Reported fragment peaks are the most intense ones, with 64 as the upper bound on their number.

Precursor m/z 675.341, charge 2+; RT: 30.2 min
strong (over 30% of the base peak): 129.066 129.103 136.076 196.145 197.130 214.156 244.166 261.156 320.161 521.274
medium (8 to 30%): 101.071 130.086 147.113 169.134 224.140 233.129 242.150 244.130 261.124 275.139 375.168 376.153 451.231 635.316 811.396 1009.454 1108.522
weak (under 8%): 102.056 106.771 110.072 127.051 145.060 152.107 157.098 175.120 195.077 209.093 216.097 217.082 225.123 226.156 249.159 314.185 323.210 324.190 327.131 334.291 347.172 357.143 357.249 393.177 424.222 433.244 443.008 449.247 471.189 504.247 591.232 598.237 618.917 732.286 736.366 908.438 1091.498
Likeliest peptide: QIVGSETNPYNK (prob. 0.99)
Elemental formula: C58H92N16O21
Explained intensity: 61%
Cleavages seen: 8 of 11
Precursor neutral mass: 1348.667 Da
Stretches of unproven order: Q1-I2, G4-E6
Interpreted peaks: 101.071 (a1) | 102.056 (imm E) | 127.051 (int. GS-H2O) | 129.103 (y1-H2O) | 130.086 (y1-NH3) | 136.076 (imm Y) | 145.060 (int. GS) | 147.113 (y1) | 157.098 (int. VG) | 214.156 (a2) | 216.097 (int. TN) | 217.082 (int. SE) | 224.140 (b2-H2O) | 225.123 (b2-NH3) | 233.129 (int. PY-CO) | 242.150 (b2) | 244.130 (y2-NH3) | 261.124 (int. PY) | 261.156 (y2) | 323.210 (b3-H2O) | 324.190 (b3-NH3) | 375.168 (int. NPY) | 424.222 (y3) | 504.247 (y4-NH3) | 521.274 (y4) | 635.316 (y5) | 736.366 (y6) | 811.396 (b8-H2O) | 1009.454 (y9) | 1091.498 (y10-NH3) | 1108.522 (y10)

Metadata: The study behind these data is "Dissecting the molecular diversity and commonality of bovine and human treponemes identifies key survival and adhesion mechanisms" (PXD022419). Digestion protease: trypsin. Data acquired on Q Exactive.